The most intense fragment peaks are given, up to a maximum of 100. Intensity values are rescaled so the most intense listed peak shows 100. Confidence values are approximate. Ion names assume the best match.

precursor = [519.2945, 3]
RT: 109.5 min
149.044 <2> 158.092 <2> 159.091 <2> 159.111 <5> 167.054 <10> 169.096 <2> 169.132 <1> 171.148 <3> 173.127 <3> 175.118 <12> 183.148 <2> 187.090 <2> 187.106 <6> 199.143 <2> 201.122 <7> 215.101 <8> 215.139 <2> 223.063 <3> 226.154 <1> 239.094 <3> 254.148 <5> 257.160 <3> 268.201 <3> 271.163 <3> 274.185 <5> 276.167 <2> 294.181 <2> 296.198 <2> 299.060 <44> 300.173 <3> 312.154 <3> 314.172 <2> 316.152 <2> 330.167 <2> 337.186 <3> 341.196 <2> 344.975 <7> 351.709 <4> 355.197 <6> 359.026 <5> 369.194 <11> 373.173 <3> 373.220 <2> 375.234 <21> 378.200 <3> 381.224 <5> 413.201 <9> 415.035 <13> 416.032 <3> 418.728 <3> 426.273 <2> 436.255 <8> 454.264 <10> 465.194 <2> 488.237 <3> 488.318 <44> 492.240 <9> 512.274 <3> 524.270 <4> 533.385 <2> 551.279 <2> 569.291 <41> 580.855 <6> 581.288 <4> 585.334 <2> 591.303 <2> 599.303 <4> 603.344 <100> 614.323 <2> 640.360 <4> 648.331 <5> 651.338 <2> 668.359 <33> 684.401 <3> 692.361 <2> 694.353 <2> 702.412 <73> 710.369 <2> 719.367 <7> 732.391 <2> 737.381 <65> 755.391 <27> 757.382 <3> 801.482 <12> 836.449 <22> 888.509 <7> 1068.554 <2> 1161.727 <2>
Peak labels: y5 at 603.34, y6 at 702.41, b7-H2O at 737.38, y4 at 488.32, b5 at 569.29, b6 at 668.36, b7 at 755.39, b8-H2O at 836.45, y3 at 375.23, y1 at 175.12, y7 at 801.48, b4 at 454.26, internal-PTVD at 413.20, b4-H2O at 436.26, internal-VD at 215.10, internal-TV at 201.12, y8 at 888.51, b3 at 355.20, internal-VS at 187.11, internal-VS-CO at 159.11, b2 at 254.15, y2 at 274.19, internal-PTVDVS at 599.30, y6²⁺ at 351.71, a6 at 640.36, internal-TV-CO at 173.13, internal-VV-CO at 171.15, internal-DLT-H2O at 312.15, y2-NH3 at 257.16, y6-H2O at 684.40, b3-H2O at 337.19, internal-VDV at 314.17, b5-H2O at 551.28, y5-H2O at 585.33, internal-VV at 199.14, y1-NH3 at 158.09, internal-LT at 215.14, b10 at 1068.55, internal-VS-H2O at 169.10, internal-DLT at 330.17, a2 at 226.15
Candidates, best first:
- (+57.02)-VPTVDVSVVDLTVR, likely, 75%
- none of these, unlikely, 25%
Measured neutral mass: 1554.862 Da

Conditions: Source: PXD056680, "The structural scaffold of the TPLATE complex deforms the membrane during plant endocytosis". The sample material stems from Arabidopsis thaliana. The proteins had been digested by trypsin.